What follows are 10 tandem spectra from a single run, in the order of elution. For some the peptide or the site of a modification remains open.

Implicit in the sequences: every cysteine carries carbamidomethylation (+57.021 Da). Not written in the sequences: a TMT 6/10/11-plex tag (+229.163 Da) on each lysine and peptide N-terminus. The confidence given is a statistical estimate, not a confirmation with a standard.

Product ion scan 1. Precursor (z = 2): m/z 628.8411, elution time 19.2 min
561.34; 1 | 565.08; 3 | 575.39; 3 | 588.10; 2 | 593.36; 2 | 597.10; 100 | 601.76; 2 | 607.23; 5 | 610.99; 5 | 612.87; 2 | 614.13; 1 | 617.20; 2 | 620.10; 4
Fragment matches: nothing assigned
Ranking:
1. M(+15.99)SMTGAGK | 0.35
2. MSM(+15.99)TGAGK | 0.25
The doubt is over which residue is modified.

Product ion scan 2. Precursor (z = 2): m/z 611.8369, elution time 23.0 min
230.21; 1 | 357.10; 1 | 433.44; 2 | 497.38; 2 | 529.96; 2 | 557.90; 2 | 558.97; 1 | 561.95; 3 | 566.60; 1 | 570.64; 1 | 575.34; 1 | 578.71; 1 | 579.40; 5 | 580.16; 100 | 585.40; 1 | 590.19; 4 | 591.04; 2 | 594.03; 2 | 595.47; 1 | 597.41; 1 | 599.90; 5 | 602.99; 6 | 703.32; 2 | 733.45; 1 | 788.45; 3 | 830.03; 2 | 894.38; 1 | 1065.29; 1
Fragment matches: b5 at 788.45 | precursor-H2O++ at 602.99
Ranking:
1. VTQTELM(+15.99)R | 0.90

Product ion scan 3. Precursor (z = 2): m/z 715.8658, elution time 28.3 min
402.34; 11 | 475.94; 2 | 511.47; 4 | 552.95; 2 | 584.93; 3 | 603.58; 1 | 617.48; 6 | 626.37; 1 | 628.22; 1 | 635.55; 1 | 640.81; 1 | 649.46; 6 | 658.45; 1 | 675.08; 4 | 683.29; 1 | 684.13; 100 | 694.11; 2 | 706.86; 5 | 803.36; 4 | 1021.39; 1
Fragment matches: b3 +TKD at 803.36 | b3++ at 402.34 | b5++ +FA at 511.47 | b6++ +M(+15.99) at 584.93 | b7++ +E at 649.46 | precursor-H2O++ at 706.86
Ranking:
1. TKDFAM(+15.99)ED | 0.90

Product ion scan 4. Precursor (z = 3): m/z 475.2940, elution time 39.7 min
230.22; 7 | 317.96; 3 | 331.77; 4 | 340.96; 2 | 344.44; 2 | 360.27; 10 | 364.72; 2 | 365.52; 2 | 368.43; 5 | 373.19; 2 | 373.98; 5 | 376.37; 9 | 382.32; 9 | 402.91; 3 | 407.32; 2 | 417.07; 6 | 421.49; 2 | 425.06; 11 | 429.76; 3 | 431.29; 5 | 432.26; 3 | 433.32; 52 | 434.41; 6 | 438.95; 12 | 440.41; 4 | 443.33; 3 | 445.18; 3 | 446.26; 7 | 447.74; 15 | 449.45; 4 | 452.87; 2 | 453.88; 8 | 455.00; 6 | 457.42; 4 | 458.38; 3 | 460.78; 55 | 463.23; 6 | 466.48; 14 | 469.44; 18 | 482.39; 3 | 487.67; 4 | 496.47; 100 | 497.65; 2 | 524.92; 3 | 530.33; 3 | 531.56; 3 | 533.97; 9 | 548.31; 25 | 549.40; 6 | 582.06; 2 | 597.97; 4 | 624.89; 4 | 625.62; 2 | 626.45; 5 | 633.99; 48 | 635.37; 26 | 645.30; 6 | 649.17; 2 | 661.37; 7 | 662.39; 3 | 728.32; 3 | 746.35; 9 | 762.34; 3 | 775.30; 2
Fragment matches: y1 +K at 376.37 | y2 +G at 433.32 | y3 +D at 548.31 | y4 +L at 661.37 | b5++ at 438.95 | b6++ +D at 496.47 | precursor-H2O+++ at 469.44 | y2 M+1 at 434.41 | y3 M+1 at 549.40
Ranking:
1. RLYTLDGK | 0.99

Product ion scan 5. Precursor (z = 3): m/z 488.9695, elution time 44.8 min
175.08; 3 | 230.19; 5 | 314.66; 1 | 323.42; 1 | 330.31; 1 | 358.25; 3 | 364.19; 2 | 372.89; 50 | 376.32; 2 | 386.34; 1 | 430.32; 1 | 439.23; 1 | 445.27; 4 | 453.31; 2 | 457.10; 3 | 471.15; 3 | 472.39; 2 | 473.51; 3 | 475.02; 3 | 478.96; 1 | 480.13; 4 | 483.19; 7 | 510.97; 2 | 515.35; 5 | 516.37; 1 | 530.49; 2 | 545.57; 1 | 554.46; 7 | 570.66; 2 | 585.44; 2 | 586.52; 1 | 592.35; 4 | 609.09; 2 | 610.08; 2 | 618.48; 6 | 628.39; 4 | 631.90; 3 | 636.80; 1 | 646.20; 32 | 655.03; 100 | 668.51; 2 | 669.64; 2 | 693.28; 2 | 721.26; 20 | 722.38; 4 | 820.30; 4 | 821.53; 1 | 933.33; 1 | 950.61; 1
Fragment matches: y1 +R at 175.08 | y4++ +VLK at 372.89 | y7++ +SFE at 554.46 | b1 +Q at 358.25 | b2 +S at 445.27 | b3 +F at 592.35 | b4 +E at 721.26 | b5 +V at 820.30 | b7++ +LK at 646.20 | y2-NH3 at 515.35 | y3-NH3 at 628.39 | y2-NH3 M+1 at 516.37 | b4 M+1 at 722.38
Ranking:
1. QSFEVLKR | 0.99

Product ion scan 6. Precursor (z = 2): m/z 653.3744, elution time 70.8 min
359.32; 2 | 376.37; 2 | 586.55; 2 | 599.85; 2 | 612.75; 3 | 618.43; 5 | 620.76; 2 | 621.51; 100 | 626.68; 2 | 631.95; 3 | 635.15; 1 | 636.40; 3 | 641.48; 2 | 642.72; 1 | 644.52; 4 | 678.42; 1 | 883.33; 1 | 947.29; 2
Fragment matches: y3 +LAR at 359.32 | precursor-H2O++ at 644.52
Ranking:
1. TNM(+15.99)LLELAR | 0.60

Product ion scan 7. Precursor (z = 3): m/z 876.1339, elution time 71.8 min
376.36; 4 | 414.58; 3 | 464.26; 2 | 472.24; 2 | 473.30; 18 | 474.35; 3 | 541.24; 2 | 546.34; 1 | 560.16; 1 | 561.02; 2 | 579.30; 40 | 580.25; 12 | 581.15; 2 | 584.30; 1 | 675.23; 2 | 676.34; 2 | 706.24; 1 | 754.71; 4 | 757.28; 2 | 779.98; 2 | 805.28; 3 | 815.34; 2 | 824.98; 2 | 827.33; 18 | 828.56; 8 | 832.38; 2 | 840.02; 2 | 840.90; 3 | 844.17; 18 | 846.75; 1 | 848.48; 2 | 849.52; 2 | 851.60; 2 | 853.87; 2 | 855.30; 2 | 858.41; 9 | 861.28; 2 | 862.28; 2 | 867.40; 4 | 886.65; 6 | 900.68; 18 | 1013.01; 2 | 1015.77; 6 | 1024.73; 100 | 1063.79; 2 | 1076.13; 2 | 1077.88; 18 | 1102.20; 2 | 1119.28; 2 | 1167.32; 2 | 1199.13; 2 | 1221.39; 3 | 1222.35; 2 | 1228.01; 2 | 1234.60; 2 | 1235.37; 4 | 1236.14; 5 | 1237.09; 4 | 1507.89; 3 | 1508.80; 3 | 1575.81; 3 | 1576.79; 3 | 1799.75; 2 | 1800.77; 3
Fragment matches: y1 +K at 376.36 | y2 +P at 473.30 | y5 +PQE at 827.33 | y5++ at 414.58 | y13 at 1507.89 | y13++ at 754.71 | y18++ at 1024.73 | b3 +SFD at 579.30 | b4 +P at 676.34 | b14++ at 815.34 | b15++ +G at 844.17 | b16++ +L at 900.68 | b18++ +PQ at 1013.01 | b19++ +E at 1077.88 | y18-H2O++ at 1015.77 | y2 M+1 at 474.35 | b3 M+1 at 580.25 | y13 M+1 at 1508.80
Ranking:
1. SFDPSAREPPGSTAGLPQEPK | 0.99

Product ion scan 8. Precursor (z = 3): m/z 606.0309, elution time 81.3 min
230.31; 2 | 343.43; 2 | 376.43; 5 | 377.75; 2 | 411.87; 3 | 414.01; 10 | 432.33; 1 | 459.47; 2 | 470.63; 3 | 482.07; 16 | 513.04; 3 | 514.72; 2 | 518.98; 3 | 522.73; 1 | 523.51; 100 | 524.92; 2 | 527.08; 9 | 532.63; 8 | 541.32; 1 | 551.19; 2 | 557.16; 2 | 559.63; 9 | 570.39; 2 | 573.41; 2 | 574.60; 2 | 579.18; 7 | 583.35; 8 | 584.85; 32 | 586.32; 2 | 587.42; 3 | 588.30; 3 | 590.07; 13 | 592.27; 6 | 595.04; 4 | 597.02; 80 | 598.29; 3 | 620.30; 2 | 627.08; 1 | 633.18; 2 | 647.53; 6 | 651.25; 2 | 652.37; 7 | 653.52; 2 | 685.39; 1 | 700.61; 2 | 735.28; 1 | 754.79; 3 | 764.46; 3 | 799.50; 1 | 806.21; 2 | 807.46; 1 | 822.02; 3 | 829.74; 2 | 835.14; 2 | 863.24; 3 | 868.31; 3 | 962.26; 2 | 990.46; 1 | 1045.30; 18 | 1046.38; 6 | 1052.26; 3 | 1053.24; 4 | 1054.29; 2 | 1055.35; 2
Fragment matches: y1 +K at 376.43 | y2 +M(+15.99) at 523.51 | y3 +Q at 651.25 | y4 +L at 764.46 | b5++ at 414.01 | b7++ +LI at 527.08 | b8++ +L at 583.35 | b9++ +Q at 647.53
Ranking:
1. RPVEDLILQM(+15.99)K | 0.95

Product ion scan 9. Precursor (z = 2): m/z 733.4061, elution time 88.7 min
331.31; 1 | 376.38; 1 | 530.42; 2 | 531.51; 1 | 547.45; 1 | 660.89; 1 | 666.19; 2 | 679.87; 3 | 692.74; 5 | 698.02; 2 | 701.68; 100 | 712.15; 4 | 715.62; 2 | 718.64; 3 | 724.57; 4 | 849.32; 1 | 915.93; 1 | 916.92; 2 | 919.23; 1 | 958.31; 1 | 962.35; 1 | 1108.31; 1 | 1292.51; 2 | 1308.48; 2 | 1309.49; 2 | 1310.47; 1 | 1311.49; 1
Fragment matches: y4-NH3 at 530.42 | precursor-H2O++ at 724.57
Ranking:
1. TLM(+15.99)NTIMQLR | 0.90

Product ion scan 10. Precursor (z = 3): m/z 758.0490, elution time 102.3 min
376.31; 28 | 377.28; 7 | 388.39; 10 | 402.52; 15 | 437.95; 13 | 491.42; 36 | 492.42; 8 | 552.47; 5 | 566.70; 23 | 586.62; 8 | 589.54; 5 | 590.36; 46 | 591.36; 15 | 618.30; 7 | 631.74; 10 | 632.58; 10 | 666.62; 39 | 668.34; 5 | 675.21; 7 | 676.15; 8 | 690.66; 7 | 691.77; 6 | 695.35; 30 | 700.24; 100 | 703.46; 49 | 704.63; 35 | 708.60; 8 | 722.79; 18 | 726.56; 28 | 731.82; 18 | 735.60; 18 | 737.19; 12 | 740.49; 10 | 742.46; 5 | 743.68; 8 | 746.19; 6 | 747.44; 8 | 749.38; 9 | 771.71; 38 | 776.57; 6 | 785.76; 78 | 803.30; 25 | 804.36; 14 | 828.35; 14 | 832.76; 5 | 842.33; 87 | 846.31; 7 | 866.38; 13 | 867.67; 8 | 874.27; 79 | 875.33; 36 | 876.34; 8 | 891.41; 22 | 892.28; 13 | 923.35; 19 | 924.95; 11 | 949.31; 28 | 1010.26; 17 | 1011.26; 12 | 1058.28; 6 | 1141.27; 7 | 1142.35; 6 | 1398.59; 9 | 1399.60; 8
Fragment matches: y1 +K at 376.31 | y2 +D at 491.42 | y3 +V at 590.36 | y4 +L at 703.46 | y5 +Y at 866.38 | y6 +G at 923.35 | y10 at 1398.59 | y10++ at 700.24 | y11++ +A at 735.60 | b4 at 803.30 | b4++ at 402.52 | b5 +A at 874.27 | b5++ at 437.95 | b7++ +PC at 566.70 | b8++ +M at 631.74 | b9++ +S at 675.21 | b11++ +GY at 785.76 | b12++ +L at 842.33 | b13++ +V at 891.41 | b14++ +D at 949.31 | y11-H2O++ at 726.56 | b11-H2O++ at 776.57 | b9-H2O++ or b3 at 666.62 | y1 M+1 at 377.28 | y2 M+1 at 492.42 | y3 M+1 at 591.36 | b4 M+1 at 804.36 | b5 M+1 at 875.33 | y10 M+1 at 1399.60
Ranking:
1. LYCHAPCMSGYLVDK | 0.99

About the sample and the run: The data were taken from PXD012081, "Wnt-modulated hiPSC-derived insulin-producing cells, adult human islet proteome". Organism of origin: Homo sapiens. Sample conditions: run type: fraction series; material: hiPSC-derived pancreatic endocrine cells and adult pancreatic islets (mixed in TMT pool); extract: basic pH reversed-phase peptide fraction. The proteins had been digested by trypsin. Which instrument and fragmentation? Orbitrap Fusion and CID. Fragment masses are of low resolution, good to about 0.5 m/z.